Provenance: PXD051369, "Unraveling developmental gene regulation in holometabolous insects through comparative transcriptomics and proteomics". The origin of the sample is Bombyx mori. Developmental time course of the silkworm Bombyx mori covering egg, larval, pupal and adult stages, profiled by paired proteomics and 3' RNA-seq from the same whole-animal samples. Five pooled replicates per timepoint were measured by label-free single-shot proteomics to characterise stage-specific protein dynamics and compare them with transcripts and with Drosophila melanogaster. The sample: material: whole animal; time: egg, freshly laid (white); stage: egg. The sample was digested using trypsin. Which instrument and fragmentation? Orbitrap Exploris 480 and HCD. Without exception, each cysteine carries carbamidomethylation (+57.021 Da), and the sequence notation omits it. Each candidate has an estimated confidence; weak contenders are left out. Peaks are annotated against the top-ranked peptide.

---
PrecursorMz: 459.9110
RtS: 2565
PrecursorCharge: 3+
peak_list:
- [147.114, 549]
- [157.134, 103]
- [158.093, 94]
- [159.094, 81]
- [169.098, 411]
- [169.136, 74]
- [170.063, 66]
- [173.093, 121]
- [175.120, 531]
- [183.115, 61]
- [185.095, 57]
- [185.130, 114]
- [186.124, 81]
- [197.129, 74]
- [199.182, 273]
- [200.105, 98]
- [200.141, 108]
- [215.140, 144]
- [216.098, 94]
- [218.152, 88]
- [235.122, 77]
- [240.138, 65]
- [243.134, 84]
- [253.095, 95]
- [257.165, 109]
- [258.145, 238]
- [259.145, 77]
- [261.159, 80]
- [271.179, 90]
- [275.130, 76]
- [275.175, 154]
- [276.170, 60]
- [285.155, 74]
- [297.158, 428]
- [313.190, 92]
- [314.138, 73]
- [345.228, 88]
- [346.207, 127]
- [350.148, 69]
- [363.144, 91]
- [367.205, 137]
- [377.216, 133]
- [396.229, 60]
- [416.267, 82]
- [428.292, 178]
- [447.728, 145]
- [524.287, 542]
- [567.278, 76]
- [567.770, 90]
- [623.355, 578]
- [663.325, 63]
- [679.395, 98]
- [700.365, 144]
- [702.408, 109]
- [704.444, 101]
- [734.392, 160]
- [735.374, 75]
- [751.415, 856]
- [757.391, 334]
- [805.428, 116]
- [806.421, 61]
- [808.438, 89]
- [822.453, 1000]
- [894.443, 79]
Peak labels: 158.093: y1-NH3 | 175.120: y1 | 199.182: a2 | 345.228: y3 | 447.728: y8(2+) | 567.278: y10-H2O(2+) | 567.770: y10-NH3(2+) | 700.365: y6 | 757.391: y7 | 894.443: y8
Sequence: LLQEHGPEEVAR
Estimated confidence: 90%
Mods: none; Precursor mass error: +4.6 ppm; Protein: von Willebrand factor A domain-containing protein 8 (A0A8R2LWI2); Organism: Bombyx mori; Order not shown by the fragments: L1-E4, P7-E9, V10-A11